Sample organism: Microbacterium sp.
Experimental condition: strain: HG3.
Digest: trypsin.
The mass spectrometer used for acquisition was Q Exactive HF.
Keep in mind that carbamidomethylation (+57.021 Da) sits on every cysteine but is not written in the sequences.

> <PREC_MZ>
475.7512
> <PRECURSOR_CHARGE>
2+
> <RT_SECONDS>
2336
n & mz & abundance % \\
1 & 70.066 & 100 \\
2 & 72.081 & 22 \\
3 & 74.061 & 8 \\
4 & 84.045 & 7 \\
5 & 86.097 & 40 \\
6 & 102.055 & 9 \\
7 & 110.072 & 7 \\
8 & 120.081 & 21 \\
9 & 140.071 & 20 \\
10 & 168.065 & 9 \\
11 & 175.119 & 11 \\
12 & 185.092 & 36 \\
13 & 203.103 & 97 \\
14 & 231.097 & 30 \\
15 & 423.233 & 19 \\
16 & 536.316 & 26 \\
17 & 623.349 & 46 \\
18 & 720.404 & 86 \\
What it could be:
#1 TEPSIFTR (0.99)
Modifications: none
Formula: C42H67N11O14
Calculated monoisotopic mass: 949.4869 Da
Precursor error: +1.0 ppm
Share of listed intensity explained: 90%
Order taken from the database: T1-E2, F6-T7
Peaks accounted for: y(1) = 175.119, y(3) = 423.233, y(4) = 536.316, y(5) = 623.349, y(6) = 720.404, b(2) = 231.097, a(1) = 74.061, a(2) = 203.103, internal-PS = 185.092, immonium P = 70.066, immonium E-H2O = 84.045, immonium L/I = 86.097, immonium E = 102.055, immonium F = 120.081